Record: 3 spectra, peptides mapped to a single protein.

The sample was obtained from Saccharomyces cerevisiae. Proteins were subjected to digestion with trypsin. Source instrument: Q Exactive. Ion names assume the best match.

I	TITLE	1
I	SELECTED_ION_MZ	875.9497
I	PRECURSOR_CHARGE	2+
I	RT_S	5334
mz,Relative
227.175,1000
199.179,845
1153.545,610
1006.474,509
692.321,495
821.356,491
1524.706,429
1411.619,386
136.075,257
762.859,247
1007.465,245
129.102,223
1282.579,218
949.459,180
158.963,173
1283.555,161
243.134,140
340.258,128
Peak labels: 129.102 y1-H2O; 199.179 a2; 227.175 b2; 243.134 int IE; 340.258 b3; 692.321 y7; 762.859 y14++; 821.356 y8; 949.459 y9; 1006.474 y10; 1153.545 y11; 1282.579 y12; 1411.619 y13; 1524.706 y14
Hits:
1. LIIEEFGKEGNSTGEK, 99%

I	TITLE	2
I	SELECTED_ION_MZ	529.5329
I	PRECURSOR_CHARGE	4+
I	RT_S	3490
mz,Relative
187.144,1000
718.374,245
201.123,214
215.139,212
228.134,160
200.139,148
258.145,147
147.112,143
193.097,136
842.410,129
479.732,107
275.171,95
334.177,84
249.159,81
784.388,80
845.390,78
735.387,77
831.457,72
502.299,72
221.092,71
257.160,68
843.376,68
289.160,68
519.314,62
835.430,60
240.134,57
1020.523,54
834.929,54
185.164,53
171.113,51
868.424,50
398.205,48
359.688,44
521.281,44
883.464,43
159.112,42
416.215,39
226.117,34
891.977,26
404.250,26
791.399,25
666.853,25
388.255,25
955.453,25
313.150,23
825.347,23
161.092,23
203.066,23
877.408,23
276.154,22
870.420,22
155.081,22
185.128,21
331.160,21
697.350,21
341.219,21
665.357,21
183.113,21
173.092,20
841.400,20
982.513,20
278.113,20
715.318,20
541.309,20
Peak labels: 147.112 y1; 171.113 b2; 258.145 y2-H2O; 276.154 y2; 334.177 b3; 404.250 y3; 541.309 y4; 666.853 y11++; 735.387 y12++; 784.388 y6; 834.929 y14++; 835.430 y14++ 13C; 883.464 y7; 1020.523 y8
Hits:
1. IGYIAQHALQHVNEHKEK, 99%

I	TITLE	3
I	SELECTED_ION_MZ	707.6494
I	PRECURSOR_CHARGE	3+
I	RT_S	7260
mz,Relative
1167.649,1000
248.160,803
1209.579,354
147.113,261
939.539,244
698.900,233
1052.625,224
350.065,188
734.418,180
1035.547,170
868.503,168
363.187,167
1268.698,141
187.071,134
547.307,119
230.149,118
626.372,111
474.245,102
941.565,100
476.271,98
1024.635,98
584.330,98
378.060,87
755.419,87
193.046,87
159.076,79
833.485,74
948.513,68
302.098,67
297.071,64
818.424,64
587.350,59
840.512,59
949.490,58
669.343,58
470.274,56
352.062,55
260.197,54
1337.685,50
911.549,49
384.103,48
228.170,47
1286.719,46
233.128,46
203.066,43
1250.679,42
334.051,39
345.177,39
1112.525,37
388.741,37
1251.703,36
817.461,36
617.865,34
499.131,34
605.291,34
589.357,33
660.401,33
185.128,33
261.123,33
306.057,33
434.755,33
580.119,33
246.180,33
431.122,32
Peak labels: 147.113 y1; 159.076 a2; 187.071 b2; 260.197 y2; 302.098 b3; 589.357 y5; 605.291 y10++; 669.343 y11++; 818.424 y7; 1112.525 y9; 1209.579 y10; 1337.685 y11
Hits:
1. ADDSC(+45.99)FVKPYMNDETVIK, 99%

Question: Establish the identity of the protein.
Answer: [NU+] prion formation protein 1 (NEW1, Q08972).

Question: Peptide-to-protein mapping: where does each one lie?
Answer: LIIEEFGKEGNSTGEK (163-178), ADDSCFVKPYMNDETVIK (492-509), IGYIAQHALQHVNEHKEK (878-895).

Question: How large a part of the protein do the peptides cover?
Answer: 52 of 1196 residues; coverage 4%.